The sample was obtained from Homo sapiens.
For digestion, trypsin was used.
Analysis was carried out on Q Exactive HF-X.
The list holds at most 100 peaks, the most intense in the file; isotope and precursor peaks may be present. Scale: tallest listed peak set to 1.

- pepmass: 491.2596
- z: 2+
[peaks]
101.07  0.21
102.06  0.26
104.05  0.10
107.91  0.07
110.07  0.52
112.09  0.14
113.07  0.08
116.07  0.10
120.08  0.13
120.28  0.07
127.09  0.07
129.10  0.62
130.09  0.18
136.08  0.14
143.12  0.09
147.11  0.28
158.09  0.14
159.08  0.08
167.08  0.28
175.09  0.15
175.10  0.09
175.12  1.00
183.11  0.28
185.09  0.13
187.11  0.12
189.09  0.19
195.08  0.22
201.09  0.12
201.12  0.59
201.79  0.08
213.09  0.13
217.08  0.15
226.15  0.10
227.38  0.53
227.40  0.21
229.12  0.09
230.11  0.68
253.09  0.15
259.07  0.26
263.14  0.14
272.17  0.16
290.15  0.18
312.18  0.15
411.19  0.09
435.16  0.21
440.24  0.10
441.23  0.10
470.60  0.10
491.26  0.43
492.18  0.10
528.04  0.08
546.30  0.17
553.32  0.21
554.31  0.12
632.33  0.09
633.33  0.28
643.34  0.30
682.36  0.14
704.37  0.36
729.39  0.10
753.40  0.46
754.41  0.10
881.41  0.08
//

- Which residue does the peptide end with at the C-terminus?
  R, that is, arginine.

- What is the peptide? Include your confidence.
  EVAELQHR
Match probability: 0.99

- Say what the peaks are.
  - Q immonium, 101.07
- a1, 102.06
- H immonium, 110.07
- R-NH3 immonium, 112.09
- y1-NH3, 158.09
- y1, 175.12
- a2, 201.12
- b2, 229.12
- y2, 312.18
- b4-H2O, 411.19
- y3, 440.24
- y4, 553.32
- y5, 682.36
- y6, 753.40
- y6 isotope, 754.41

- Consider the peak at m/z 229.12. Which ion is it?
  m/z 229.12 is identified as b2, representing the first 2 residues (EV), charge 1+.